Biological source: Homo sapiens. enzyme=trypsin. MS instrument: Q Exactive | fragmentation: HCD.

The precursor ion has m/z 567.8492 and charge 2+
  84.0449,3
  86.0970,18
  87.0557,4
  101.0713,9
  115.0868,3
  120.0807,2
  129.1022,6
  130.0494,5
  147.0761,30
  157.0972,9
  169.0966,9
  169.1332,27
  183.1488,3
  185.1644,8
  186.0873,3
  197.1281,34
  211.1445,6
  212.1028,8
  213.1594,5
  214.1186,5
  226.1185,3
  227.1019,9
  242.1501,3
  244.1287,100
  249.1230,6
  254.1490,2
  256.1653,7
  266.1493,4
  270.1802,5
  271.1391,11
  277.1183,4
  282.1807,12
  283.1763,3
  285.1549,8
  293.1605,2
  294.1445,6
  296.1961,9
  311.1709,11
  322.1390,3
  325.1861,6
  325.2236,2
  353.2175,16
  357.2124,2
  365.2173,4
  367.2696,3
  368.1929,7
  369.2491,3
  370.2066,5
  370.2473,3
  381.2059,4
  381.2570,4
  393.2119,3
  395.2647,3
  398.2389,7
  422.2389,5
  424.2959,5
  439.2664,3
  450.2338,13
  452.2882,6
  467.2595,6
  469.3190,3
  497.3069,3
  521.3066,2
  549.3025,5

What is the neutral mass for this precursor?
Subtract 1.00728 from the m/z and multiply the result by 2: 1133.684 Da.

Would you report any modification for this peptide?
No reportable modification.

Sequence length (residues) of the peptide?
The peptide is 11 residues long.

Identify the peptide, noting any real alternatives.
#1 VLQGVLPALPQ	very high, 99%

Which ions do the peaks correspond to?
{"imm Q-NH3": 84.04, "imm L/I": 86.10, "imm Q": 101.07, "y_1-NH3": 130.05, "y_1": 147.08, "a_2": 185.16, "b_2": 213.16, "y_2-H2O": 226.12, "y_2-NH3": 227.10, "y_2": 244.13, "internal-GVL": 270.18, "internal-LPA": 282.18, "internal-QGV": 285.15, "y_3": 357.21, "internal-LPAL": 395.26, "b_4": 398.24, "b_5": 497.31}

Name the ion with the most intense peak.
The ion at m/z 244.1287 is y_2, corresponding to the last 2 residues (PQ), charge 1+.

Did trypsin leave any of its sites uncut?
There are none.

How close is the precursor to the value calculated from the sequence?
Taking 567.8477 as the calculated m/z, the error equals +2.6 ppm.

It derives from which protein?
Choriogonadotropin subunit beta variant 1 (CGB1, A6NKQ9), residues 94 to 104; it is shared, with other genes numbering 3.